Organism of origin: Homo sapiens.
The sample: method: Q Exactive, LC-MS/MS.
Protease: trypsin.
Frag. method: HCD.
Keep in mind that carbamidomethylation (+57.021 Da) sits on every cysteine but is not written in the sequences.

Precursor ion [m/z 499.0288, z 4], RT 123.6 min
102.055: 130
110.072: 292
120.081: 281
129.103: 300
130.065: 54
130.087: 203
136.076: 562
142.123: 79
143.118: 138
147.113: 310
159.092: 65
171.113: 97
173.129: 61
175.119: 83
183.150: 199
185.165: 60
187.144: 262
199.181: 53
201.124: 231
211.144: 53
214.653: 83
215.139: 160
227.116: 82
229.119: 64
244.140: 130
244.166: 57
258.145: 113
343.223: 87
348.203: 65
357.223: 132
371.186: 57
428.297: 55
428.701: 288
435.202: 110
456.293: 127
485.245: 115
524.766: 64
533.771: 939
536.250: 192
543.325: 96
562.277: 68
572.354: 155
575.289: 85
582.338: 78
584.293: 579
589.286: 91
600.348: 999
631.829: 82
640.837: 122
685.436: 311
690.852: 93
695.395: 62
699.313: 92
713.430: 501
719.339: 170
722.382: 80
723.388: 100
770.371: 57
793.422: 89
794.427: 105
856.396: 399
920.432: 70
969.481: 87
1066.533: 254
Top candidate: SRIVSGIITPIHEQWEK (prob. 99%)
Modifications: none
Intensity explained: 73%
Bond coverage: 12 of 16
Peak assignments: imm. E 102.06, imm. H 110.07, y1-H2O 129.10, y1-NH3 130.09, int. GI-CO 143.12, y1 147.11, imm. W 159.09, int. GI 171.11, int. PI-CO 183.15, int. IT-CO 187.14, int. PI 211.14, int. IT 215.14, b2-NH3 227.12, b2 244.14, y2-H2O 258.15, int. PIH 348.20, b3 357.22, a4 428.30, y6++ 428.70, b4 456.29, y7++ 485.25, y8-H2O++ 524.77, y8++ 533.77, b5 543.33, a6 572.35, y9-H2O++ 575.29, b6-H2O 582.34, y9++ 584.29, b6 600.35, y10-H2O++ 631.83, y10++ 640.84, a7 685.44, b7 713.43, y5 719.34, y6 856.40, y7 969.48, y8 1066.53